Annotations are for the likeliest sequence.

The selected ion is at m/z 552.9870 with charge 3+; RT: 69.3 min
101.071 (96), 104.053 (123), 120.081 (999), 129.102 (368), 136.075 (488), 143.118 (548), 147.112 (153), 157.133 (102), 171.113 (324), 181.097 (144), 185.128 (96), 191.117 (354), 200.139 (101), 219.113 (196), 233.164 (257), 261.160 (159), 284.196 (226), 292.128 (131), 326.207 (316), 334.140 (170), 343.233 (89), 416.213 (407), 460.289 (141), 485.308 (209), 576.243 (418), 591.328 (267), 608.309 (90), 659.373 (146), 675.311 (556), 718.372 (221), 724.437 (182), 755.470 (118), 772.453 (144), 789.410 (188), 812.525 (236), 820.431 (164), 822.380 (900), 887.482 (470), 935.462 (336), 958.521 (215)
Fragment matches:
mz,ion
147.112,y1
718.372,y7
789.410,y8
185.128,b2
755.470,b7
129.102,y1-18
157.133,a2
101.071,Q immonium
ID: LATLKEVLAGSEIGQK
Match probability: 0.90
Calculated mass: 1655.9458 Da | Mass error: -4.0 ppm | Backbone bonds with an ion: 5 of 15 | Observed mass: 1655.939 Da
Further peaks fit a co-eluting peptide: GLAKPIGSITQMATIR, 3+, precursor 552.99. Ions: b2 171.113, y4 460.289, y5 591.328, b8 724.437, y7 820.431

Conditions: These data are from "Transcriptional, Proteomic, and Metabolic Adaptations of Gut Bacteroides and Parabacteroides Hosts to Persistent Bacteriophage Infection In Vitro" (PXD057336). The protease used was trypsin. Fragmentation by HCD; spectra measured on Orbitrap Exploris 480.